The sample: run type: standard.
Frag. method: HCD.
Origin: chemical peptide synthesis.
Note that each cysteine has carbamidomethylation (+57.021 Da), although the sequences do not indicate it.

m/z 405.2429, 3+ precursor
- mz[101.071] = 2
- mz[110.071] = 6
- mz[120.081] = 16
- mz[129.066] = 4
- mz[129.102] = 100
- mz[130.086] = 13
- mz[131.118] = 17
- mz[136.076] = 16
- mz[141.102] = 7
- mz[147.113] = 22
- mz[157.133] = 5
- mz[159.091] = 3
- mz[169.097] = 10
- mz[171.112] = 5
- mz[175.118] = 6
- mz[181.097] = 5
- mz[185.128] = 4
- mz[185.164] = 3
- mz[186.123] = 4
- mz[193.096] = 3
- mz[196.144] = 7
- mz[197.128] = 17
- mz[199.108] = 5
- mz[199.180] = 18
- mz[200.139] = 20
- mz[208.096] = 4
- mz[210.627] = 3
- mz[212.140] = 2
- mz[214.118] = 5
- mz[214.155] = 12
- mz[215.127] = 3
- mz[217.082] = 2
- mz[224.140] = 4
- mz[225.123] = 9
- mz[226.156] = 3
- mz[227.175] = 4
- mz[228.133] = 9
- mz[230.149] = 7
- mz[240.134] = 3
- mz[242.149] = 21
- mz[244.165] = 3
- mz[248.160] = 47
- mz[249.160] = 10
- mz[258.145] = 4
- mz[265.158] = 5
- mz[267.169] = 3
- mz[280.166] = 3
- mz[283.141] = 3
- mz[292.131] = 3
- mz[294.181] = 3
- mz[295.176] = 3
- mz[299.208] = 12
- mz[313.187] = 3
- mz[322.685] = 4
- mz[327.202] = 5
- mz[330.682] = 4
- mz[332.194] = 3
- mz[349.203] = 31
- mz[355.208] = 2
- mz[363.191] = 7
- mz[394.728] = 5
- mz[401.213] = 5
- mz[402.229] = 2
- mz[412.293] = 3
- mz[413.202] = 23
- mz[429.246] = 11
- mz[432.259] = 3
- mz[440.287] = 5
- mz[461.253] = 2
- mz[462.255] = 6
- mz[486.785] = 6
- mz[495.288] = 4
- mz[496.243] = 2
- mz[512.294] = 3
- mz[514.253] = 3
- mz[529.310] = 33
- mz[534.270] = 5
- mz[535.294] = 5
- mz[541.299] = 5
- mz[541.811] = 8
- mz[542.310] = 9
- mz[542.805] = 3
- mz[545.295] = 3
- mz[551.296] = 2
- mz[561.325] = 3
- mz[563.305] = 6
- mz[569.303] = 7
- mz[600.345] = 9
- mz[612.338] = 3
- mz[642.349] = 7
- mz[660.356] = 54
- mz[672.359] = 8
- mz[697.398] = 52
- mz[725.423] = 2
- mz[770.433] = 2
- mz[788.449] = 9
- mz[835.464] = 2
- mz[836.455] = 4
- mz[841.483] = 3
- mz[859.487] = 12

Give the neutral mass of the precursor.
M = (m/z − 1.00728) × 3 = 1212.707 Da.

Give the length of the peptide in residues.
The peptide is 11 residues long.

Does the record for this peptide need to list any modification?
No modifications to list.

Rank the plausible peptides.
IQIAKPTVDTK
ID confidence: 99%
Lower-ranked matches: none

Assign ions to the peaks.
101.07 = imm Q | 129.10 = y1-H2O | 130.09 = y1-NH3 | 147.11 = y1 | 214.16 = a2 | 224.14 = b2-H2O | 225.12 = b2-NH3 | 230.15 = y2-H2O | 242.15 = b2 | 248.16 = y2 | 313.19 = int(QIA) | 327.20 = int(KPT) | 330.68 = y6 2+ | 363.19 = y3 | 394.73 = y7 2+ | 413.20 = int(PTVD) | 462.26 = y4 | 486.79 = y9 2+ | 514.25 = int(PTVDT) | 541.81 = y10-H2O 2+ | 542.31 = y10-NH3 2+ | 545.30 = y5-H2O | 563.31 = y5 | 642.35 = y6-H2O | 660.36 = y6 | 770.43 = y7-H2O | 788.45 = y7 | 841.48 = y8-H2O | 859.49 = y8